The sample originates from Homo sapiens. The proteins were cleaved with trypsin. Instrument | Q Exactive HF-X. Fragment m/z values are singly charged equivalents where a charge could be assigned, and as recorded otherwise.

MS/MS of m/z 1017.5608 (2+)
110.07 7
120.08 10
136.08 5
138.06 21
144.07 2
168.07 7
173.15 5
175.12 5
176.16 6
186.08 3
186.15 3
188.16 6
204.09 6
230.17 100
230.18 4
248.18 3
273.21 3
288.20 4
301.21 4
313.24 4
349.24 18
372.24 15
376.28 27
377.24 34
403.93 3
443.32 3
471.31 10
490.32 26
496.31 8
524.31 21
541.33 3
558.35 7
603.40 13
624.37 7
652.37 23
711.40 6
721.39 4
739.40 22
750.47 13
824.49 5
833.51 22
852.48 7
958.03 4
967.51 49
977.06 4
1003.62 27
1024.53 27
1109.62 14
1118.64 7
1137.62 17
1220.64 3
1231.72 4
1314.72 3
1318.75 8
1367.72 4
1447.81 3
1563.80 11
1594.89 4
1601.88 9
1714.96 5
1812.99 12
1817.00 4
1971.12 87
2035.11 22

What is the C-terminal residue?
K (lysine).

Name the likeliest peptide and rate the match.
[TMT6plex]-FFQSLDGIM[Oxidation]FINK[TMT6plex] (prob. 0.99)

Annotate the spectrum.
376.28 y1, 490.32 y2, 603.40 y3, 750.47 y4, 377.24 b1, 524.31 b2, 652.37 b3, 739.40 b4, 852.48 b5, 967.51 b6, 1024.53 b7, 1137.62 b8, 833.51 y5-CH4SO, 1003.62 y7-CH4SO, 1118.64 y8-CH4SO, 1231.72 y9-CH4SO, 1318.75 y10-CH4SO, 721.39 b4-H2O, 1367.72 b10-CH4SO, 349.24 a1, 496.31 a2, 624.37 a3, 711.40 a4, 824.49 a5, 1109.62 a8, 120.08 immonium F, 230.17 whole tag

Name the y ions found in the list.
y1, y2, y3 and y4.

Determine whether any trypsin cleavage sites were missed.
Missed sites: 0.

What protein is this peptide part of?
Serine protease inhibitor Kazal-type 5 (SPINK5, Q9NQ38), residues 50 to 62.